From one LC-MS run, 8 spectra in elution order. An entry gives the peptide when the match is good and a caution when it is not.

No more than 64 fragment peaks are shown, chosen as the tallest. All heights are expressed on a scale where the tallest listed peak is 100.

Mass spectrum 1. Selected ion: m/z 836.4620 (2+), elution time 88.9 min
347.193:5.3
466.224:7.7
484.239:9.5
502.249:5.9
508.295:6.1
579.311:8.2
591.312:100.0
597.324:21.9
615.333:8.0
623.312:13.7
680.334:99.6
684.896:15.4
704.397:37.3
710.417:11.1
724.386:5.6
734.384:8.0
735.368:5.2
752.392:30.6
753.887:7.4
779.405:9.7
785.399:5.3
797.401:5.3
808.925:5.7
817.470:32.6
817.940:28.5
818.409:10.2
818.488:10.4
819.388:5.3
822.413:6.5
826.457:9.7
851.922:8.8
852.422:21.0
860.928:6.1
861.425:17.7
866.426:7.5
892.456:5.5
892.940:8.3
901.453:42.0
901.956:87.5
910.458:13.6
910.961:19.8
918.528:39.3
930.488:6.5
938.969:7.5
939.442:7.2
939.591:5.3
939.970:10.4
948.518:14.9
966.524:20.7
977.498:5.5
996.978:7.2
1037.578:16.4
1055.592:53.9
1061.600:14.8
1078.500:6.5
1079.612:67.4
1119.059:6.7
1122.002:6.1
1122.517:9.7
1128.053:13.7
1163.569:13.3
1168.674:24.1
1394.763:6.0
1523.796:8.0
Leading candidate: ATESLLHTILPFAEK isolated at M+2
Assignment confidence: 99%
Fragment matches:
- 347.193: y3 +AEK
- 591.312: y5 +PF
- 704.397: y6 +L
- 918.528: y8 +TI
- 1055.592: y9 +H
- 1168.674: y10 +L
- 684.896: y12(2+) +SL
- 502.249: b5
- 615.333: b6 +L
- 752.392: b7 +H
- 966.524: b9 +TI
- 1079.612: b10 +L
- 1394.763: b13 +PFA
- 1523.796: b14 +E
- 1037.578: y9-H2O
- 484.239: b5-H2O
- 597.324: b6-H2O
- 734.384: b7-H2O
- 948.518: b9-H2O
- 1061.600: b10-H2O
- 826.457: prec-H2O(2+)

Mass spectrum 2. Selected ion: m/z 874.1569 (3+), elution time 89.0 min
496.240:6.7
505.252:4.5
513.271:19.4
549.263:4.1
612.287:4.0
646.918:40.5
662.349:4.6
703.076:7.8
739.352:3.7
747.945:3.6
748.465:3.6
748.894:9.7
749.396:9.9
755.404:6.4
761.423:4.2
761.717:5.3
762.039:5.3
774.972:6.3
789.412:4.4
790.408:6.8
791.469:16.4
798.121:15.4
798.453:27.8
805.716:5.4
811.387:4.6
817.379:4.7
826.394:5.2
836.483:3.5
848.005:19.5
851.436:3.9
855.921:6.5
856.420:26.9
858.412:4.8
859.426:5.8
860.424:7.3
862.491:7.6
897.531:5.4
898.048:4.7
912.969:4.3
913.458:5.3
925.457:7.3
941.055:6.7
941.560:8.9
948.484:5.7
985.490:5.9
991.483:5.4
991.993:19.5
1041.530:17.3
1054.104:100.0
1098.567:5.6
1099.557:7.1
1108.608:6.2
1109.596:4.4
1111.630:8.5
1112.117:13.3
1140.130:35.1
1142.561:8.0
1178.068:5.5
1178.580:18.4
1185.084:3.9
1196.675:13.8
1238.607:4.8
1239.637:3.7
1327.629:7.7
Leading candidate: LNLGDPESVISSDPINVKPVTAIIK isolated at M+1
Assignment confidence: 90%
Fragment matches:
- 646.918: y12(2+)
- 747.945: y14(2+) +SD
- 791.469: y15(2+) +S
- 848.005: y16(2+) +I
- 897.531: y17(2+) +V
- 941.055: y18(2+) +S
- 1054.104: y20(2+) +PE
- 1111.630: y21(2+) +D
- 1140.130: y22(2+) +G
- 1196.675: y23(2+) +L
- 798.121: y23(3+)
- 513.271: b5
- 739.352: b7 +PE
- 826.394: b8 +S
- 925.457: b9 +V
- 1327.629: b13
- 496.240: b5-NH3
- 798.453: y23(3+) iso1
- 941.560: y18(2+) iso1

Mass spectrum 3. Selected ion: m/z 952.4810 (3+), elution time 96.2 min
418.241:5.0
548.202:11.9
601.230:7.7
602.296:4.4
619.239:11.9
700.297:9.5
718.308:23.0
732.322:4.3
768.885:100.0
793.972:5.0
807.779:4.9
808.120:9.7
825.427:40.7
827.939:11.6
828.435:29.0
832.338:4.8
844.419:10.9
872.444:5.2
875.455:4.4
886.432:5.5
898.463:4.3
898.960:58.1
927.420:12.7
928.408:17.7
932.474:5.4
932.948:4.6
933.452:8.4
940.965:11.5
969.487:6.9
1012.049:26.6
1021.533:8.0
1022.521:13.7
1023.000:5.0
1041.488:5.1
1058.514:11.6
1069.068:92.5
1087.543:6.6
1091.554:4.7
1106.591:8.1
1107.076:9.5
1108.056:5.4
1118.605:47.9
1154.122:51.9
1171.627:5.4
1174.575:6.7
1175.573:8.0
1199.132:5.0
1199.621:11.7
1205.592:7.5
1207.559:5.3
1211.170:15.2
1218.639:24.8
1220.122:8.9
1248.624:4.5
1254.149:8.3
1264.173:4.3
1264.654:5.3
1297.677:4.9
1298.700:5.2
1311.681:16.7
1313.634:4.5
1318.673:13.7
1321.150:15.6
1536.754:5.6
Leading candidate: MTDAEAVNIIFLPGFSTADKVTDVSGR isolated at M+1
Assignment confidence: 90%
Fragment matches:
- 418.241: y4
- 1536.754: y15
- 768.885: y15(2+)
- 825.427: y16(2+) +L
- 898.960: y17(2+) +F
- 1012.049: y19(2+) +II
- 1069.068: y20(2+) +N
- 1118.605: y21(2+) +V
- 1154.122: y22(2+) +A
- 1218.639: y23(2+) +E
- 1254.149: y24(2+) +A
- 1311.681: y25(2+) +D
- 548.202: b5
- 619.239: b6 +A
- 718.308: b7 +V
- 1058.514: b10 +NII
- 1205.592: b11 +F
- 1318.673: b12 +L
- 601.230: b6-H2O
- 700.297: b7-H2O
- 927.420: b9-H2O
- 928.408: b9-NH3
- 1041.488: b10-NH3

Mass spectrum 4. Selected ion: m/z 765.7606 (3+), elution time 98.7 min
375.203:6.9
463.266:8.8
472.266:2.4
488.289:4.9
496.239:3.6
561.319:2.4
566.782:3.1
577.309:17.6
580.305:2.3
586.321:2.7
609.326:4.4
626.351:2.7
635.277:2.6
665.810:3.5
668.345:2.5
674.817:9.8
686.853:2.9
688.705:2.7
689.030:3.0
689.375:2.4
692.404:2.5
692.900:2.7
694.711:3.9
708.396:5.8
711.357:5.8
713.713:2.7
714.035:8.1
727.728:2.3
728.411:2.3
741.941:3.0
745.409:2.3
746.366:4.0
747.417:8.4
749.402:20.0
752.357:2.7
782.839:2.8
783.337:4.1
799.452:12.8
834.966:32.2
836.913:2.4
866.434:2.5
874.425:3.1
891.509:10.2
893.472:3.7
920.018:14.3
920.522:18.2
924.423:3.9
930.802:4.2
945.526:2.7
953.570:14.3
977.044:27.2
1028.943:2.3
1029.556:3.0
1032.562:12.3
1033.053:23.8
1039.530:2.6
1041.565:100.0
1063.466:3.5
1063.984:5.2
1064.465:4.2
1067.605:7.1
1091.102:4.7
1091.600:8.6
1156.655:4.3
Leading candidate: IVENGLADVVLLDIRDGVAQGK isolated at M+1
Assignment confidence: 99%
Fragment matches:
- 472.266: y9(2+)
- 586.321: y11(2+) +LD
- 692.404: y13(2+) +VL
- 741.941: y14(2+) +V
- 799.452: y15(2+) +D
- 834.966: y16(2+) +A
- 891.509: y17(2+) +L
- 920.018: y18(2+) +G
- 977.044: y19(2+) +N
- 1041.565: y20(2+) +E
- 694.711: y20(3+)
- 1091.102: y21(2+) +V
- 626.351: b6
- 463.266: y9-H2O(2+)
- 1032.562: y20-H2O(2+)
- 1033.053: y20-NH3(2+)
- 496.239: b5-NH3
- 609.326: b6-NH3
- 893.472: b9-H2O
- 692.900: y13(2+) iso1
- 920.522: y18(2+) iso1
- 1091.600: y21(2+) iso1

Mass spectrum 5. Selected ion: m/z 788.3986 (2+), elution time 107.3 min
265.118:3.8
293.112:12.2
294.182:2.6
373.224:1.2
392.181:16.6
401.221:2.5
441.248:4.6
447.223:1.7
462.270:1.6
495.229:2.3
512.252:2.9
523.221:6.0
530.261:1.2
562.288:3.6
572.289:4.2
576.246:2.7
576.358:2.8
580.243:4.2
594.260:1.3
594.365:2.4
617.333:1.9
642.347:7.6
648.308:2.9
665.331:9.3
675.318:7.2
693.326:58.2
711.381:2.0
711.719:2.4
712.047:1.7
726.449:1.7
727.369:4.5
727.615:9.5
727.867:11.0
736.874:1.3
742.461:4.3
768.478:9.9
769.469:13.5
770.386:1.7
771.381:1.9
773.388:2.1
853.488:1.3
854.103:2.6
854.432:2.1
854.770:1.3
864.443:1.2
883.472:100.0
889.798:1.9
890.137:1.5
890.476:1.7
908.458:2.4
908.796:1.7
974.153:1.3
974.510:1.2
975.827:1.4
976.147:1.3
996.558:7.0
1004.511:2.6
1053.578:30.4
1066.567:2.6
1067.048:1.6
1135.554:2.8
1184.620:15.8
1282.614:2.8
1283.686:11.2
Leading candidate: YQ(deam)VMGIPTLMFFK
Assignment confidence: 98%
Fragment matches:
- 294.182: y2 +FK
- 441.248: y3 +F
- 572.289: y4 +M
- 883.472: y7 +PTL
- 996.558: y8 +I
- 1053.578: y9 +G
- 1184.620: y10 +M
- 1283.686: y11 +V
- 642.347: y11(2+)
- 293.112: b2 +YQ(deam)
- 392.181: b3 +V
- 523.221: b4 +M
- 580.243: b5 +G
- 693.326: b6 +I
- 1004.511: b9 +PTL
- 1135.554: b10 +M
- 1282.614: b11 +F
- 675.318: b6-H2O
- 265.118: a2
- 495.229: a4
- 665.331: a6
- 401.221: VMGI internal

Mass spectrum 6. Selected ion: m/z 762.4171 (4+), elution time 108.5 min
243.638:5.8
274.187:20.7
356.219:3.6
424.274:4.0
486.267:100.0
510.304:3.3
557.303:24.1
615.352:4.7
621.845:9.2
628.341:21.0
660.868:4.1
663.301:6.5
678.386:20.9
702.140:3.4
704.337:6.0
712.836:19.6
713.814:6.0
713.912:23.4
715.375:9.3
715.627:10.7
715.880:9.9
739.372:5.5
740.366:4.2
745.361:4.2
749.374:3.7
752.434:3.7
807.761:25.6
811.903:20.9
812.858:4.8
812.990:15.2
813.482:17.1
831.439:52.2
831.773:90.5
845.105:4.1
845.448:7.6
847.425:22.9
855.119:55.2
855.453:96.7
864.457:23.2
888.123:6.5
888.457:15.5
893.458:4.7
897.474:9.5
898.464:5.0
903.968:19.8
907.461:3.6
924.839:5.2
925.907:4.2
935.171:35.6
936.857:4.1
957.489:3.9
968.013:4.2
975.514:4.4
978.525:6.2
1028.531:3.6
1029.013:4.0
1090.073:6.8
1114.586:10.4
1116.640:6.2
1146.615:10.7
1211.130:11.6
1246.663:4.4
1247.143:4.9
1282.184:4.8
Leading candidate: none found

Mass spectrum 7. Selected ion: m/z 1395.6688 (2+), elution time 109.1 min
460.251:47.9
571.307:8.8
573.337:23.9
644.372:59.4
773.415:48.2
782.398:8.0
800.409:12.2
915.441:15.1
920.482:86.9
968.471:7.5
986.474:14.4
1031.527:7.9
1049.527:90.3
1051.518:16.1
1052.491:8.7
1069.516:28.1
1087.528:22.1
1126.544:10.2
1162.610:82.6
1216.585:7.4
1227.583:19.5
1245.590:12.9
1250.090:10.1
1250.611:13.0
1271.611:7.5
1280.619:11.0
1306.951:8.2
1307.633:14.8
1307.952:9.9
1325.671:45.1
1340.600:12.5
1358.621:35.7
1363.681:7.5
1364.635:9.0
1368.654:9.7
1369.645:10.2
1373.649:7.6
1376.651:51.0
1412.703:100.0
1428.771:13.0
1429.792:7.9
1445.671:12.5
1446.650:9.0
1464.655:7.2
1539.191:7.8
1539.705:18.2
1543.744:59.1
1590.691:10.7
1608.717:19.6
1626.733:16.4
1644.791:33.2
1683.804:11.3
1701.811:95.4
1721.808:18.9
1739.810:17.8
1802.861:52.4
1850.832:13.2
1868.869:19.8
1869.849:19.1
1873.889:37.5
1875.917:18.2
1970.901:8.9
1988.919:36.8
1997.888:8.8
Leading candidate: IDQTLTQDATGTMSYLQ(deam)FEALGLDR isolated at M+2
Assignment confidence: 90%
Fragment matches:
- 460.251: y4
- 573.337: y5 +L
- 644.372: y6 +A
- 773.415: y7 +E
- 920.482: y8 +F
- 1049.527: y9 +Q(deam)
- 1162.610: y10 +L
- 1325.671: y11 +Y
- 1412.703: y12 +S
- 1543.744: y13 +M
- 1644.791: y14 +T
- 1701.811: y15 +G
- 1802.861: y16 +T
- 1873.889: y17 +A
- 1988.919: y18 +D
- 1216.585: y22(2+)
- 1280.619: y23(2+) +Q
- 571.307: b5
- 800.409: b7 +TQ
- 915.441: b8 +D
- 986.474: b9 +A
- 1087.528: b10 +T
- 1245.590: b12 +GT
- 1626.733: b15 +MSY
- 1739.810: b16 +L
- 1868.869: b17 +Q(deam)
- 1683.804: y15-H2O
- 1970.901: y18-H2O
- 1271.611: y23-H2O(2+)
- 782.398: b7-H2O
- 968.471: b9-H2O
- 1069.516: b10-H2O
- 1126.544: b11-H2O
- 1227.583: b12-H2O
- 1358.621: b13-H2O
- 1446.650: b14-NH3
- 1608.717: b15-H2O
- 1721.808: b16-H2O
- 1850.832: b17-H2O

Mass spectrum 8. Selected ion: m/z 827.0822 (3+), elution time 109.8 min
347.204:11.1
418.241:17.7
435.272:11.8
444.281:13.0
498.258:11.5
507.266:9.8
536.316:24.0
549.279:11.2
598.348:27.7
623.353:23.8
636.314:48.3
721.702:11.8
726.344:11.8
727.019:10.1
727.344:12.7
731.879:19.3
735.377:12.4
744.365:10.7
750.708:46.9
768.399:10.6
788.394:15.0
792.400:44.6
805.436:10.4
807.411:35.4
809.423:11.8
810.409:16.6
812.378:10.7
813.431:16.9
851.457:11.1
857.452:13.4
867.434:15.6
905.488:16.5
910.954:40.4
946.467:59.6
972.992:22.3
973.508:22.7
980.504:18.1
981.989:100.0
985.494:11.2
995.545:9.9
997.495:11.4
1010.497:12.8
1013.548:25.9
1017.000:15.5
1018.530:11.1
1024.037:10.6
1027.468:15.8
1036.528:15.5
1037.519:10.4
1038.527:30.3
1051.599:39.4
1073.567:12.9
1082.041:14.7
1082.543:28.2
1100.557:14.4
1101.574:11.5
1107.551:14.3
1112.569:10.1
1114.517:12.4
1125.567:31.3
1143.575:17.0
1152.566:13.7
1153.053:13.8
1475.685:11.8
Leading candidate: DLSSLAASDLHELMNLHEVLDR isolated at M+1
Assignment confidence: 90%
Fragment matches:
- 768.399: y6
- 995.545: y8 +NL
- 498.258: y8(2+)
- 867.434: y14(2+)
- 910.954: y15(2+) +S
- 946.467: y16(2+) +A
- 981.989: y17(2+) +A
- 1082.041: y19(2+) +SL
- 721.702: y19(3+)
- 1125.567: y20(2+) +S
- 750.708: y20(3+)
- 1038.527: b19(2+)
- 1152.566: b21(2+) +LD
- 744.365: y12-H2O(2+)
- 972.992: y17-H2O(2+)
- 1143.575: b21-H2O(2+)
- 1082.543: y19(2+) iso1

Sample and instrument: The study develops a proteomic stable isotope probing method that identifies and quantifies 15N incorporation into thousands of proteins from microbial community samples. It was validated with acid mine drainage biofilm standards of known 15N enrichment and then used to follow 15N flow from established into regrowing biofilms over time. These runs are repeat injections of one dynamic SIP sample at the first time point. Sample conditions: organism: acid mine drainage microbial community; material: biofilm; time: time point 0; setting: laboratory bioreactor, 40 °C, aerobic. Protease used: trypsin. MS2 spectra: CID, acquired on LTQ Orbitrap Velos.